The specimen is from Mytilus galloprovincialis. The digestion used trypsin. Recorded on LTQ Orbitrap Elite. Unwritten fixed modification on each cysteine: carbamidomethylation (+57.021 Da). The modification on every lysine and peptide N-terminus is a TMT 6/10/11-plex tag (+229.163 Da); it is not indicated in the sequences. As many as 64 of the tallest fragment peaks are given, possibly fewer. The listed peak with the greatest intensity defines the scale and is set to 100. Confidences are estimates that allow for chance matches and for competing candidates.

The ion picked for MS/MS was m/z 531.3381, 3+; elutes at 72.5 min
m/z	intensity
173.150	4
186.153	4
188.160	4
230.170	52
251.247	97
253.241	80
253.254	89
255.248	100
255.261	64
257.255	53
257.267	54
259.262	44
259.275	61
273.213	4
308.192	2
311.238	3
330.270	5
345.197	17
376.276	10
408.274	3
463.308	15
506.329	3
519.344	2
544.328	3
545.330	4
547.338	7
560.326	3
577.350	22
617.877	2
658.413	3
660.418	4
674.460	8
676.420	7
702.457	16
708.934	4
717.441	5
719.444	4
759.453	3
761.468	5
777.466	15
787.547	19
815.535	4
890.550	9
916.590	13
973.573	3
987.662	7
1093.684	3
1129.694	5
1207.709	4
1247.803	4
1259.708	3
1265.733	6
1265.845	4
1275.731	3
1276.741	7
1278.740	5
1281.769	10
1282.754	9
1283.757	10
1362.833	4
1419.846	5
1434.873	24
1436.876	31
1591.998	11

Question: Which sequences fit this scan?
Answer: DKITVNSK
Match confidence: 0.99

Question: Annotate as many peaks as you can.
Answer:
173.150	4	?
186.153	4	?
188.160	4	?
230.170	52	intact tag
251.247	97	?
253.241	80	?
253.254	89	?
255.248	100	?
255.261	64	?
257.255	53	?
257.267	54	?
259.262	44	?
259.275	61	?
273.213	4	?
308.192	2	?
311.238	3	?
330.270	5	?
345.197	17	b1
376.276	10	y1
408.274	3	b3++
463.308	15	y2
506.329	3	?
519.344	2	?
544.328	3	?
545.330	4	?
547.338	7	?
560.326	3	y3-NH3
577.350	22	y3
617.877	2	?
658.413	3	y4-H2O
660.418	4	?
674.460	8	a2
676.420	7	y4
702.457	16	b2
708.934	4	?
717.441	5	?
719.444	4	?
759.453	3	y5-H2O
761.468	5	?
777.466	15	y5
787.547	19	a3
815.535	4	b3
890.550	9	y6
916.590	13	b4
973.573	3	?
987.662	7	?
1093.684	3	?
1129.694	5	b6
1207.709	4	?
1247.803	4	y7
1259.708	3	?
1265.733	6	?
1265.845	4	?
1275.731	3	?
1276.741	7	?
1278.740	5	?
1281.769	10	?
1282.754	9	?
1283.757	10	?
1362.833	4	?
1419.846	5	?
1434.873	24	?
1436.876	31	?
1591.998	11	parent

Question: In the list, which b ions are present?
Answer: b1, b2, b3, b4 and b6.